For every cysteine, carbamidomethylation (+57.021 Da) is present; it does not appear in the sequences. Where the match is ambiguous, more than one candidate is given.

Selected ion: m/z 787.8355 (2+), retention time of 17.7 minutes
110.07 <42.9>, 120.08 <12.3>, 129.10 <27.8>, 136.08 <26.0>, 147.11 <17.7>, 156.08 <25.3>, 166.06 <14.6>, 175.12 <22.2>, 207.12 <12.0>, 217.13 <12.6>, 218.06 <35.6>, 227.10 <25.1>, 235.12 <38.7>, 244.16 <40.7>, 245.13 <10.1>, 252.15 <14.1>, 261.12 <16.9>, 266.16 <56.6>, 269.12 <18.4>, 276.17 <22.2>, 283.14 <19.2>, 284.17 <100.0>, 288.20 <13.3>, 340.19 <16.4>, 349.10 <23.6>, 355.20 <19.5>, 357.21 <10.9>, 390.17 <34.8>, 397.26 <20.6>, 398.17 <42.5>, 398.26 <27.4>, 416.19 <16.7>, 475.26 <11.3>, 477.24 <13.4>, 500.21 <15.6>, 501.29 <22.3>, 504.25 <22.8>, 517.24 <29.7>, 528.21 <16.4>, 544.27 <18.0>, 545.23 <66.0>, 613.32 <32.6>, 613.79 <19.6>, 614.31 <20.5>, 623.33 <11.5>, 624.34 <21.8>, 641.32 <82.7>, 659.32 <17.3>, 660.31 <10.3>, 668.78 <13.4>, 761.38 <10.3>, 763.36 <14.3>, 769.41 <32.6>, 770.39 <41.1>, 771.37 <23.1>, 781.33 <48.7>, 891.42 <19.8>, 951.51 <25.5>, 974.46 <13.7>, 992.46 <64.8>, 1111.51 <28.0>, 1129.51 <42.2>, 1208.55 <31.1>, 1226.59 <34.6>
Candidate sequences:
  CGMPHTQQTEETR (99%)
Mods: only the fixed ones; Formula: C61H99N21O24S2; Mass error: -3.1 ppm; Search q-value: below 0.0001; Precursor neutral mass: 1573.656 Da; Order not fixed by the main ion series: C1-G2, P4-H5, Q8-E11
Peak annotations: 175.12 y1; 276.17 y2; 763.36 y6; 891.42 y7; 992.46 y8; 613.79 y10++; 218.06 b2; 349.10 b3; 974.46 y8-H2O; 1111.51 y9-H2O; 1208.55 y10-H2O

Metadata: The material is from Schistosoma mansoni. Sample conditions: material: male posterior third (back end); time: adult, 45 days after mouse infection; sex: male. Digest: trypsin.